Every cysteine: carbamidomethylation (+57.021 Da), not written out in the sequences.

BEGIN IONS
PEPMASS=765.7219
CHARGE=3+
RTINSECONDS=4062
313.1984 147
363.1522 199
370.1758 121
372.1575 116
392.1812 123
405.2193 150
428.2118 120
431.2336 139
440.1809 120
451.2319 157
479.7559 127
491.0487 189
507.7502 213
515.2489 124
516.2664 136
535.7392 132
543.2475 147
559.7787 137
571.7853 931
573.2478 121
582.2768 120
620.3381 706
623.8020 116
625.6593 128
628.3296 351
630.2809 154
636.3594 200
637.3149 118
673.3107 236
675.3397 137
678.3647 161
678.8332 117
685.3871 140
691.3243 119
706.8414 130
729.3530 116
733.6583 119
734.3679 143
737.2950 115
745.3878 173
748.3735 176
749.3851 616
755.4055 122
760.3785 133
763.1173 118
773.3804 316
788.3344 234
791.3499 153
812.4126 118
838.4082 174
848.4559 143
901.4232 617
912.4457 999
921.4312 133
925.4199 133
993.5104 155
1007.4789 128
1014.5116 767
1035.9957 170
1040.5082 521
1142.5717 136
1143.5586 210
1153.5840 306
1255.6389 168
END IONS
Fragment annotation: b8(2+) (507.7502); b9(2+) (571.7853); y6 (620.3381); b10(2+) (628.3296); b5 (673.3107); y7-64 (685.3871); y7 (749.3851); b6 (788.3344); b13(2+) (838.4082); b7 (901.4232); y8 (912.4457); b8 (1014.5116); y9 (1040.5082); b9 (1142.5717); y10 (1153.5840); b10 (1255.6389)
Ranked matches:
#1 MLHYQDLLQLQYEGVAVM[+15.9949]K (prob. 0.99)
Formula: C103H163N25O30S2
Precursor error: -0.0 ppm
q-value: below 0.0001
Protein: Ras GTPase-activating-like protein IQGAP1 (IQGAP1, P46940)
Location: 1616-1634
Protein's organism: Homo sapiens
Peptide ends: one end was not made by the enzyme

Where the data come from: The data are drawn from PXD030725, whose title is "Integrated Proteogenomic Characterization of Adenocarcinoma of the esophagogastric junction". The analysed material came from Homo sapiens. The sample: material: esophagogastric junction tissue. The proteins underwent trypsin digestion. MS/MS acquired on autoflex.